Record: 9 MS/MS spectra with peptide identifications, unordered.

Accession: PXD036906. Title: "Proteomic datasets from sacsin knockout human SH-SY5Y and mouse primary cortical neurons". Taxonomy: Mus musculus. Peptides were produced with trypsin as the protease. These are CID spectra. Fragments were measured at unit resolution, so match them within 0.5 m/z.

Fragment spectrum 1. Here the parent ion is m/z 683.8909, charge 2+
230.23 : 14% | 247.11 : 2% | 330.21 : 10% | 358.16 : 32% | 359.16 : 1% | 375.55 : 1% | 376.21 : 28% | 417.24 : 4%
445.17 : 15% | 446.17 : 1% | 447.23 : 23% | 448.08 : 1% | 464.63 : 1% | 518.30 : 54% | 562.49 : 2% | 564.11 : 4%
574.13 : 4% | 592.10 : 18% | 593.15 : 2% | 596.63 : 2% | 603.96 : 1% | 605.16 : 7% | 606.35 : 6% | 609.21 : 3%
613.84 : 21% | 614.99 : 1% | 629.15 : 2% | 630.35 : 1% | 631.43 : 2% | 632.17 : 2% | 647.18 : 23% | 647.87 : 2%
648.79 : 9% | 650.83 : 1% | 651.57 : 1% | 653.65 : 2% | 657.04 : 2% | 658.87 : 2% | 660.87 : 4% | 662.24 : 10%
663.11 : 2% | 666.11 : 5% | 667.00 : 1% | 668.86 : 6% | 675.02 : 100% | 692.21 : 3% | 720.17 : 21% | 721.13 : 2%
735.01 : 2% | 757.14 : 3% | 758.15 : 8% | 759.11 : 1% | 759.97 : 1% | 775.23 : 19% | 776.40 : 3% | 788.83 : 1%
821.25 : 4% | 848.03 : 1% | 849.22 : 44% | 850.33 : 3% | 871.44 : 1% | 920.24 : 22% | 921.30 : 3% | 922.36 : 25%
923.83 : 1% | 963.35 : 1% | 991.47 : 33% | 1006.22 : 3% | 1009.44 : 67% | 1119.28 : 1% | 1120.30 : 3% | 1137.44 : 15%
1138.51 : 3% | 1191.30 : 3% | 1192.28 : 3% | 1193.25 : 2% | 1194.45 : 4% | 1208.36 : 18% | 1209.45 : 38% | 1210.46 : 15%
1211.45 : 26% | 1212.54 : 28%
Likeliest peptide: (tmt)-QSFQEAAK(tmt) (very high, 99%)
Marked peaks:
  376.21 y1
  447.23 y2
  518.30 y3
  647.18 y4
  775.23 y5
  922.36 y6
  1009.44 y7
  358.16 b1
  445.17 b2
  592.10 b3
  720.17 b4
  849.22 b5
  920.24 b6
  991.47 b7
  629.15 y4-H2O
  758.15 y5-NH3
  574.13 b3-H2O
  330.21 a1
  417.24 a2
  564.11 a3
  692.21 a4
  821.25 a5
  675.02 prec-H2O++
  446.17 b2 isotope
  448.08 y2 isotope
  593.15 b3 isotope
  721.13 b4 isotope
  759.11 y5-NH3 isotope
  776.40 y5 isotope
  850.33 b5 isotope
  921.30 b6 isotope

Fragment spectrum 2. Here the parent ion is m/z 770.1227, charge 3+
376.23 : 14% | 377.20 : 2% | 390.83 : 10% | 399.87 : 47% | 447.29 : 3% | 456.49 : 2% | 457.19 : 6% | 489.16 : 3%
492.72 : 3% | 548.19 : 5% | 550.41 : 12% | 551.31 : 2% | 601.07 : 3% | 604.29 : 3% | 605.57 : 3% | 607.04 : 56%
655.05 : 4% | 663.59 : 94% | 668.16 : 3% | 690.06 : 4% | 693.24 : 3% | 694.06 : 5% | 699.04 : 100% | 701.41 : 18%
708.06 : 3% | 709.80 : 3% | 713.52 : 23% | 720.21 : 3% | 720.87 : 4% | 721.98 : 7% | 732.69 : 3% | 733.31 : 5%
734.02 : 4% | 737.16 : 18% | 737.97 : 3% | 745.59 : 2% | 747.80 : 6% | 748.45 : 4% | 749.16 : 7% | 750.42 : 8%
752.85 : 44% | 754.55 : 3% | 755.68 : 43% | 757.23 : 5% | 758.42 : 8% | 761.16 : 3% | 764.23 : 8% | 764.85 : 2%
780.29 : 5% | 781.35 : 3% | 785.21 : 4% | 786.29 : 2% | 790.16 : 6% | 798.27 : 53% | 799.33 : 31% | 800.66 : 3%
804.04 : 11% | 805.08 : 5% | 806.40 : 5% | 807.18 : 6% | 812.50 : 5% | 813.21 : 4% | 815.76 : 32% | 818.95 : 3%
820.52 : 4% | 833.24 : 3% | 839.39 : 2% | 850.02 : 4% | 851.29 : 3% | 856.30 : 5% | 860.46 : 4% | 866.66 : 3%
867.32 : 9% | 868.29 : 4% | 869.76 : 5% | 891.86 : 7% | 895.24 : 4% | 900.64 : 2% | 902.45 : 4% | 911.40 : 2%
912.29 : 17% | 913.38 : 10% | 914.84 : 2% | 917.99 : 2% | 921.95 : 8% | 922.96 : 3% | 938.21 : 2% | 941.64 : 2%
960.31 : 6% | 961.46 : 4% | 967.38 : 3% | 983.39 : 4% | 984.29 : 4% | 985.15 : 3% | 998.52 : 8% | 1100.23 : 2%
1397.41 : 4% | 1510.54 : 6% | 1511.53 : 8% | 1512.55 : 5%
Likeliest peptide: (tmt)-LTVELAQDLLANPPDLK(tmt) (very high, 99%)
Marked peaks:
  376.23 y1
  489.16 y2
  604.29 y3
  701.41 y4
  798.27 y5
  399.87 y5++
  912.29 y6
  818.95 y13++
  856.30 b6
  550.41 b8++
  607.04 b9++
  663.59 b10++
  699.04 b11++
  755.68 b12++
  390.83 y5-H2O++
  377.20 y1 isotope
  799.33 y5 isotope
  913.38 y6 isotope

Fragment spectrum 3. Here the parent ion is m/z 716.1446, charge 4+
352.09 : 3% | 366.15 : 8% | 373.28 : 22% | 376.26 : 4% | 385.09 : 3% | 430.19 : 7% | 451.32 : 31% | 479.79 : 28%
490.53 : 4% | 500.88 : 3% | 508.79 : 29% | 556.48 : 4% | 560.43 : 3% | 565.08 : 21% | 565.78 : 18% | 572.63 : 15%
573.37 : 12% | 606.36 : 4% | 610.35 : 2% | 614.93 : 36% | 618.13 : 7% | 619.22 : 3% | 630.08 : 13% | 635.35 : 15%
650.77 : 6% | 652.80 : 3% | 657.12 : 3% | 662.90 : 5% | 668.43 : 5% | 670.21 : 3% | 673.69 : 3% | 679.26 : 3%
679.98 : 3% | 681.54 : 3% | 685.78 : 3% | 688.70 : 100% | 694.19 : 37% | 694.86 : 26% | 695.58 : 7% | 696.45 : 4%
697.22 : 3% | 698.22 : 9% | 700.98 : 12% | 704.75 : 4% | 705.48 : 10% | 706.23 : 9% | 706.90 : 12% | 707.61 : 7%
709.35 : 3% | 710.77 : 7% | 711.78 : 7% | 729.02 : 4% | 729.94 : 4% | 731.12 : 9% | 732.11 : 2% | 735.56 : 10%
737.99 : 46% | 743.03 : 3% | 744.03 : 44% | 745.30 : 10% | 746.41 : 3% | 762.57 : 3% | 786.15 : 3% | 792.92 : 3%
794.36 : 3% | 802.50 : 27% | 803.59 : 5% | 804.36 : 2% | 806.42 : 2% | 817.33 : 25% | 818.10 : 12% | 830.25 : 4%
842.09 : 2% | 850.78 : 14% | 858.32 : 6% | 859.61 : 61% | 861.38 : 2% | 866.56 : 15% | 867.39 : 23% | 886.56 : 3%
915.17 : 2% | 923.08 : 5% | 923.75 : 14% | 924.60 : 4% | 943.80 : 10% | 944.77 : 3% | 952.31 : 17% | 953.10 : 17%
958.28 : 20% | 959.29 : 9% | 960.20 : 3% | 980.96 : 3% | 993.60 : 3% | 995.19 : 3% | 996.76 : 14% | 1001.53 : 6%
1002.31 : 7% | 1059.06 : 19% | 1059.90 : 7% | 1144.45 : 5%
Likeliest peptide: (tmt)-ETTGIQVWNEVFVIDRPNGTK(tmt) (very high, 99%)
Marked peaks:
  376.26 y1
  745.30 y5
  373.28 y5++
  451.32 y6++
  508.79 y7++
  614.93 y9++
  688.70 y10++
  737.99 y11++
  802.50 y12++
  694.19 b10++
  744.03 b11++
  817.33 b12++
  867.39 b13++
  923.75 b14++
  1059.06 b16++
  859.61 y13++ or b6
  746.41 y5 isotope

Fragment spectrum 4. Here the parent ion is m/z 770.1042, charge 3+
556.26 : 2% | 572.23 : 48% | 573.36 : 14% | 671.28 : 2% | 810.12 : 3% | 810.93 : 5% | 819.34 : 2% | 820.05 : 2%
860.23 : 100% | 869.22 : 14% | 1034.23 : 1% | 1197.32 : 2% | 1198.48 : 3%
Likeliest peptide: (tmt)-WYLENVYPELTVPVK(tmt) (high, 90%)
Marked peaks:
  572.23 y3
  671.28 y4
  1034.23 b6
  1197.32 b7
  819.34 b11++
  869.22 b12++
  810.12 b11-H2O++
  860.23 b12-H2O++
  573.36 y3 isotope

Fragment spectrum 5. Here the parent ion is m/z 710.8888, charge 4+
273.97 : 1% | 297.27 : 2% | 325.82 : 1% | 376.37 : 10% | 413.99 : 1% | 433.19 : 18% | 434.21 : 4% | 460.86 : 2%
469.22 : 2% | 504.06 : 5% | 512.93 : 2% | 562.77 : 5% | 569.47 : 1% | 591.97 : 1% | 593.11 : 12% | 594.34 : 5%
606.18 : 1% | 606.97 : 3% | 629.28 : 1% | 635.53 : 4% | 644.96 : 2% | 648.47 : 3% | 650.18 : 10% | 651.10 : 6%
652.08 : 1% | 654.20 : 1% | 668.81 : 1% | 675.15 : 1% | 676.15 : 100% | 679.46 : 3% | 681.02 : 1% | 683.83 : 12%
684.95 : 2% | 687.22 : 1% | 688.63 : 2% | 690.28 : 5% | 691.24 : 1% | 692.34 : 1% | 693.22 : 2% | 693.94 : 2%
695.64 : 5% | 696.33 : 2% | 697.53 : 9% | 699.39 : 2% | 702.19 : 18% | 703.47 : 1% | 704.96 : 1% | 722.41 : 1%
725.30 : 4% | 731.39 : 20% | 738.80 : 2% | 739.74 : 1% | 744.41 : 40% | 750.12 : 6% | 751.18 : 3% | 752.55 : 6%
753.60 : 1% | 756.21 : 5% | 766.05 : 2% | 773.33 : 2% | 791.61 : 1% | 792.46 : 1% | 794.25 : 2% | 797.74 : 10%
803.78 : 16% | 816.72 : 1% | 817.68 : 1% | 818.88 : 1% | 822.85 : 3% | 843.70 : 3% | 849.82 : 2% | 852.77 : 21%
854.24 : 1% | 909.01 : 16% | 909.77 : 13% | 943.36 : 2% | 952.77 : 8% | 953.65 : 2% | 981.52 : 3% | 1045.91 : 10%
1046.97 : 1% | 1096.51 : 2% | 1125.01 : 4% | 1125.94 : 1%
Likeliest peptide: (tmt)-ELVNLINNHQVTVISGETGC(cam)GK(tmt) (very high, 99%)
Marked peaks:
  433.19 y2
  593.11 y3
  297.27 y3++
  650.18 y4
  752.55 b11++
  852.77 b13++
  909.01 b14++
  952.77 b15++
  1045.91 b17++
  376.37 y5++ or y1
  434.21 y2 isotope

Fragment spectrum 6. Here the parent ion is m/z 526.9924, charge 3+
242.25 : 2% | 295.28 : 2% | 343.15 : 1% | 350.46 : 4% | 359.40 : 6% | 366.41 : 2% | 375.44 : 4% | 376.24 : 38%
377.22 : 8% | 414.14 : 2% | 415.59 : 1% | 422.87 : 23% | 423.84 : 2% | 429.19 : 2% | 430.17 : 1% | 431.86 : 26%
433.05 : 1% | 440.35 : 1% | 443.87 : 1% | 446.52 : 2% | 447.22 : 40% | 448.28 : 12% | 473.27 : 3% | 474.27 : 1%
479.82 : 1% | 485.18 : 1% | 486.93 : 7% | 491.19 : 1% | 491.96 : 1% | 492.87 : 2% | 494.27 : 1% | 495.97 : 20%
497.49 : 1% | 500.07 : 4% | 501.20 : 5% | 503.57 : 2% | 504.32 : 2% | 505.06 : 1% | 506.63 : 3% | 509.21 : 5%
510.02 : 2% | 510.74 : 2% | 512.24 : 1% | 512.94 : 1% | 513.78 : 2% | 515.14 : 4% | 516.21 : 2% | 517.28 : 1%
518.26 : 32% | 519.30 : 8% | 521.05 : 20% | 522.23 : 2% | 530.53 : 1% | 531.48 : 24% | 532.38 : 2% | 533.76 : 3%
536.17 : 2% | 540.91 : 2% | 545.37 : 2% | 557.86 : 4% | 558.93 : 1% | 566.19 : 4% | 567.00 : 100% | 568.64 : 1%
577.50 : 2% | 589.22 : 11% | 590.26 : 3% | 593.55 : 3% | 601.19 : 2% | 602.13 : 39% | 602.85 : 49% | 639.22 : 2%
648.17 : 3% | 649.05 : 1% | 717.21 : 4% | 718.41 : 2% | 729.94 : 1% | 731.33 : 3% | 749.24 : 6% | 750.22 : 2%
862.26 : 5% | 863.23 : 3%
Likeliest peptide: (tmt)-ALYATLQAAAK(tmt) (very high, 99%)
Marked peaks:
  376.24 y1
  447.22 y2
  518.26 y3
  589.22 y4
  717.21 y5
  648.17 b4
  749.24 b5
  862.26 b6
  431.86 b6++
  495.97 b7++
  531.48 b8++
  567.00 b9++
  602.85 b10++
  501.20 y3-NH3
  422.87 b6-H2O++
  521.05 prec-H2O+++
  377.22 y1 isotope
  448.28 y2 isotope
  519.30 y3 isotope
  590.26 y4 isotope
  649.05 b4 isotope
  718.41 y5 isotope
  750.22 b5 isotope
  863.23 b6 isotope

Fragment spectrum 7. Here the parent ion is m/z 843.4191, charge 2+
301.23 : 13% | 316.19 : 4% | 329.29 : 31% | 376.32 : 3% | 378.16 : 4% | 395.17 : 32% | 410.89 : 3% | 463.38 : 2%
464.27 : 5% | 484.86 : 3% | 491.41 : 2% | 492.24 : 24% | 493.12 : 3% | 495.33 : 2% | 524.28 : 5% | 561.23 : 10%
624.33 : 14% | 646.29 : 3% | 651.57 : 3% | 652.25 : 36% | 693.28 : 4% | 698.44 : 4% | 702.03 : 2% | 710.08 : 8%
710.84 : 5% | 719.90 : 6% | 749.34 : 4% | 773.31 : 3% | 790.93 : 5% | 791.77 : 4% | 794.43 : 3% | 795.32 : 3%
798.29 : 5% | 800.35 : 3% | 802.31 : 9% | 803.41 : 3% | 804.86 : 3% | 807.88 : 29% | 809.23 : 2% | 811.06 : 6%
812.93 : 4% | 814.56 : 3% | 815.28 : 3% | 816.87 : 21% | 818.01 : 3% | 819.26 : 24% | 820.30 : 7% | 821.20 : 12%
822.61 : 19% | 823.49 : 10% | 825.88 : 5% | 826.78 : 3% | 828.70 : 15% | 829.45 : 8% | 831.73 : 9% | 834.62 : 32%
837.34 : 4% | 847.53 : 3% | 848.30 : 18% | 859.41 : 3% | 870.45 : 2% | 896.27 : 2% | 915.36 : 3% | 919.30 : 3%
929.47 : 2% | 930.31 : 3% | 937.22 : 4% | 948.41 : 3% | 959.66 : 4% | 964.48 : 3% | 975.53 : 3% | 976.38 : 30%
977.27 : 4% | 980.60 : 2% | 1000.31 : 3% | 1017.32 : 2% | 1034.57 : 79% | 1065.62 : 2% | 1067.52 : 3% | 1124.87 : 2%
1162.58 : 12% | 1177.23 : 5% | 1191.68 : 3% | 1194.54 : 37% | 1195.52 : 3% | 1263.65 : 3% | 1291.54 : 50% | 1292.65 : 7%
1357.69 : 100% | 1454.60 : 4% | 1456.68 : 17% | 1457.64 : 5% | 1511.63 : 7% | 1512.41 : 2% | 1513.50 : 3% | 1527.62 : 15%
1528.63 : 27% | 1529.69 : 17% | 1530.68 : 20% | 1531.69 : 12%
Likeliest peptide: (tmt)-VYC(cam)PVQWEYGR (very high, 99%)
Marked peaks:
  395.17 y3
  524.28 y4
  710.08 y5
  1034.57 y8
  1194.54 y9
  1357.69 y10
  329.29 b1
  492.24 b2
  652.25 b3
  749.34 b4
  848.30 b5
  976.38 b6
  1162.58 b7
  1291.54 b8
  1454.60 b9
  1511.63 b10
  378.16 y3-NH3
  693.28 y5-NH3
  821.20 y6-NH3
  301.23 a1
  464.27 a2
  624.33 a3
  834.62 prec-H2O++
  493.12 b2 isotope
  977.27 b6 isotope
  1195.52 y9 isotope
  1292.65 b8 isotope

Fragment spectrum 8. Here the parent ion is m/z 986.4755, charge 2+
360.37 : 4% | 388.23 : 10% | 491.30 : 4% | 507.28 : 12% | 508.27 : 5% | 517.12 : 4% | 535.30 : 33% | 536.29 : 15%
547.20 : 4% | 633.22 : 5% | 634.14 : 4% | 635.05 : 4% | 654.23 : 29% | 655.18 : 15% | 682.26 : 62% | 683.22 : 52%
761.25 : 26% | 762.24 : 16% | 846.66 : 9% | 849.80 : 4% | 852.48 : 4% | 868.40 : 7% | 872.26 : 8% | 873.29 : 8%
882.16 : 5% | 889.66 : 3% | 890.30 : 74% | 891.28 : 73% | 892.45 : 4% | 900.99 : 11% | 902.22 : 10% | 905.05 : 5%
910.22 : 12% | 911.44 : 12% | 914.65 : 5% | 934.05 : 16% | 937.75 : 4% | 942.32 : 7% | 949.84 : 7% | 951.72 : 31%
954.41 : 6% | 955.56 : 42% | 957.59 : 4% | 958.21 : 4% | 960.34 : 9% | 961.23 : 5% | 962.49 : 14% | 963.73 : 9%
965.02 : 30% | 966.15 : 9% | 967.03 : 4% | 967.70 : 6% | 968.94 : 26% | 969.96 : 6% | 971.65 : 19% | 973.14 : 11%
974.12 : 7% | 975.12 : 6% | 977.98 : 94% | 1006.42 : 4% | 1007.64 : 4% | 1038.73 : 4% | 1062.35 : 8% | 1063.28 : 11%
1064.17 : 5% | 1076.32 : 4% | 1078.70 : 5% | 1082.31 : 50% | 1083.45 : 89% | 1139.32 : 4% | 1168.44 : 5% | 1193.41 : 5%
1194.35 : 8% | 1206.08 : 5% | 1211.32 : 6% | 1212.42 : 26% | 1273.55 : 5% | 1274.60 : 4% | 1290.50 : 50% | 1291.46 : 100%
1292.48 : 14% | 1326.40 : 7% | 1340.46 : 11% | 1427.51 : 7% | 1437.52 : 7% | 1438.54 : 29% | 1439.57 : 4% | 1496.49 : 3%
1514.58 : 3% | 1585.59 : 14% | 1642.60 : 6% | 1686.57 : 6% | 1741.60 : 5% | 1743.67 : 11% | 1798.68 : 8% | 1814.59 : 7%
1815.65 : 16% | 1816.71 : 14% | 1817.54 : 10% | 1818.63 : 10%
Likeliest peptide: (tmt)-GTFFPMGDEGASSQVGR (very high, 99%)
Marked peaks:
  633.22 y6
  761.25 y8
  890.30 y9
  1062.35 y11
  1290.50 y13
  1437.52 y14
  388.23 b2
  535.30 b3
  682.26 b4
  910.22 b6
  1082.31 b8
  1211.32 b9
  872.26 y9-H2O
  517.12 b3-H2O
  507.28 a3
  654.23 a4
  536.29 b3 isotope
  762.24 y8 isotope

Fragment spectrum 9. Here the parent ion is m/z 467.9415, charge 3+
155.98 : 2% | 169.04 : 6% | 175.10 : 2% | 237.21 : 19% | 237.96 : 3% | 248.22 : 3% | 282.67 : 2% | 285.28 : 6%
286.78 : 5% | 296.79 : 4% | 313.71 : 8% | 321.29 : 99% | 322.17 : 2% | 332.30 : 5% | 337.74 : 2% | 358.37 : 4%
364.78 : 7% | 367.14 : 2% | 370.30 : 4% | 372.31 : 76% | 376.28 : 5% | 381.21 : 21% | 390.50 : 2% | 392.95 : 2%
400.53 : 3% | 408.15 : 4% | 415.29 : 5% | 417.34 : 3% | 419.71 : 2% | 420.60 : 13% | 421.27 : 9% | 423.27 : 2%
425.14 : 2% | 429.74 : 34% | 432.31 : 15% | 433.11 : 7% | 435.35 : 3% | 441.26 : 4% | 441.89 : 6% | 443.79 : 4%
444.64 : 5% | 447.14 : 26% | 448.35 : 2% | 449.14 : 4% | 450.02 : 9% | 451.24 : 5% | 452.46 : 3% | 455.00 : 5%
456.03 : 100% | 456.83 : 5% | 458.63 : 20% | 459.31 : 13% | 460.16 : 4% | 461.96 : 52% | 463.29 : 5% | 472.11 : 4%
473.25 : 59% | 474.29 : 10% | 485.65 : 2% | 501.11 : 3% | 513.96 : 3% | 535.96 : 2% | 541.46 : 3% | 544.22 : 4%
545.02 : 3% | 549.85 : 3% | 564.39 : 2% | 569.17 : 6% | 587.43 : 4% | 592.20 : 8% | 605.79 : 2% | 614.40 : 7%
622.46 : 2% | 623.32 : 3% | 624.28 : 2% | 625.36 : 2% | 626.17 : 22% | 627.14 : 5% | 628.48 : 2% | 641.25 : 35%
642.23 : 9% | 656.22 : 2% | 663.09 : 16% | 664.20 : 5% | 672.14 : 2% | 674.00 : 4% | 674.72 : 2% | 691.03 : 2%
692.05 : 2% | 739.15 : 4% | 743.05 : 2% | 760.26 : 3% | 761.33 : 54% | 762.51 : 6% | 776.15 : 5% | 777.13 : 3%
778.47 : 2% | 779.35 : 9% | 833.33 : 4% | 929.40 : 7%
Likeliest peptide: (tmt)-GASAASSPAPK(tmt) (very high, 99%)
Marked peaks:
  376.28 y1
  473.25 y2
  237.21 y2++
  544.22 y3
  641.25 y4
  321.29 y4++
  761.33 b7
  381.21 b7++
  429.74 b8++
  929.40 b9
  372.31 b7-H2O++
  420.60 b8-H2O++
  461.96 prec-H2O+++
  474.29 y2 isotope
  642.23 y4 isotope
  762.51 b7 isotope